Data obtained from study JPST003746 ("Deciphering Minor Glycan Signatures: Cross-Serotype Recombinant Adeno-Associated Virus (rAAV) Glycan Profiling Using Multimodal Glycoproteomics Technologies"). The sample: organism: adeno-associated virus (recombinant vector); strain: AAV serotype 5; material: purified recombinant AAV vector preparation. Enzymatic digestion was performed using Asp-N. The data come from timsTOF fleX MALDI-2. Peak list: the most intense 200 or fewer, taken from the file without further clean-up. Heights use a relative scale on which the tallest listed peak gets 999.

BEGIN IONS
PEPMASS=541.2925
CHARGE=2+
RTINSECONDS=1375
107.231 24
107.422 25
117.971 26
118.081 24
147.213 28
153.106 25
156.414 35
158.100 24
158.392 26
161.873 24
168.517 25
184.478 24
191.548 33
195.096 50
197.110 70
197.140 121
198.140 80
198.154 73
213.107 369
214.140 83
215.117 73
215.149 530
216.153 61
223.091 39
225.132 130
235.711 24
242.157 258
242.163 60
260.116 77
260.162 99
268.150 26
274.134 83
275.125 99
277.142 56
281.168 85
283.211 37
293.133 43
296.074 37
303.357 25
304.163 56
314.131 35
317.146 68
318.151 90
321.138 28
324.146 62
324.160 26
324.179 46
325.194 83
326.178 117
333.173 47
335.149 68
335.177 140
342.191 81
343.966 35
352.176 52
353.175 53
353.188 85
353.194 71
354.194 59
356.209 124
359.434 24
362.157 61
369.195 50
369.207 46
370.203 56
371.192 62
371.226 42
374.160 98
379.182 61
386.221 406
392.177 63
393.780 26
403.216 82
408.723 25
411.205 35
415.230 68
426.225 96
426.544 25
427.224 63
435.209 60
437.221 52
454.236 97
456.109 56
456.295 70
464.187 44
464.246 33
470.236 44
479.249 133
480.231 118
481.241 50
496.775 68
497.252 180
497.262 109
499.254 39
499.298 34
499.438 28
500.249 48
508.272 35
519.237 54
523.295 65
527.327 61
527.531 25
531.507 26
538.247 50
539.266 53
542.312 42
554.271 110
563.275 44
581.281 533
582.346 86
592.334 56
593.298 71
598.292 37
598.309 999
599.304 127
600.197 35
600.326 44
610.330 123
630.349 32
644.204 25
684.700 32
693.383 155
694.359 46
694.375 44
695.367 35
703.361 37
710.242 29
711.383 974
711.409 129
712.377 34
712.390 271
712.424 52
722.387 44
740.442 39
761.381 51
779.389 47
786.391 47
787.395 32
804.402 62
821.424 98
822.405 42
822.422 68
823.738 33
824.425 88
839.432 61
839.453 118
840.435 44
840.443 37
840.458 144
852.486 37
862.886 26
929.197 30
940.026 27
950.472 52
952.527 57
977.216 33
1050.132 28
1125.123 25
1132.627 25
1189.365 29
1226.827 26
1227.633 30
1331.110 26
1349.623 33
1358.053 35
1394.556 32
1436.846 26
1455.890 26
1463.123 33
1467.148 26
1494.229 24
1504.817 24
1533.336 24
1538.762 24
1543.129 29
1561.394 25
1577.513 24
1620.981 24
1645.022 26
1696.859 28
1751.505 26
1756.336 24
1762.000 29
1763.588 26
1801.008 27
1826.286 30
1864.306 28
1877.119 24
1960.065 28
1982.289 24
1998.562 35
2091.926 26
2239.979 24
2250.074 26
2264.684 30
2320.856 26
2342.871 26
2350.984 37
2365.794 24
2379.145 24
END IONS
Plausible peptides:
#1 ELQITAGRHG - 0.99
PTMs: none
Formula: C45H76N16O15
Mass error: +2.6 ppm
Bond coverage: 7 of 9
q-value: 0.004
Neutral mass: 1080.570 Da
Fragment ions:
m/z 598.309: y6
m/z 711.383: y7
m/z 581.281: y6-17
m/z 712.390: y7 isotope
m/z 693.383: y7-18
m/z 480.231: y5-17
m/z 839.453: y8
m/z 497.262: y5
m/z 821.424: y8-18
m/z 426.225: y4
m/z 353.188: b3-18
m/z 822.422: y8-18 isotope
m/z 371.192: b3
m/z 952.527: y9
m/z 352.176: y3-17
m/z 369.195: y3
m/z 694.359: y7-17
m/z 822.405: y8-17
m/z 695.367: y7-17 isotope